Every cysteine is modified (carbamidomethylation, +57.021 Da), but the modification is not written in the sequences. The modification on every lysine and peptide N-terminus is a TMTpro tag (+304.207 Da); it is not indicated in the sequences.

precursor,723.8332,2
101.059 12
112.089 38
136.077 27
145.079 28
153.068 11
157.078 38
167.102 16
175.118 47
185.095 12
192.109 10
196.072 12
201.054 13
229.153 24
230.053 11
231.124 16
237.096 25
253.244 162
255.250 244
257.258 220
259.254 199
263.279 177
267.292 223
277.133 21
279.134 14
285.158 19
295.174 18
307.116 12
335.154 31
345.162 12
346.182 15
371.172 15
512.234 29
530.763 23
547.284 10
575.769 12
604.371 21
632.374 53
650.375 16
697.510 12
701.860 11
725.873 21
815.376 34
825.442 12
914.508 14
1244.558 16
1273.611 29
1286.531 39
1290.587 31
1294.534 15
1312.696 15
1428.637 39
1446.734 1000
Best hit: AYGEGSGADCR (0.60)
Measured neutral mass: 1445.652 Da
Peaks accounted for:
m/z 136.077: imm(Y)
m/z 175.118: y1
m/z 335.154: y2

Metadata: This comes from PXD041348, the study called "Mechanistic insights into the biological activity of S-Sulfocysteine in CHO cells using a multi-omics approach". The sample was prepared from Cricetulus griseus. Sample conditions: run type: fraction series; strain: CHO-K1 GS; material: cells; extract: tryptic peptides, high pH reversed-phase fraction; fraction: fraction 1. Protease for the digest: trypsin. The instrument in this experiment was timsTOF Pro.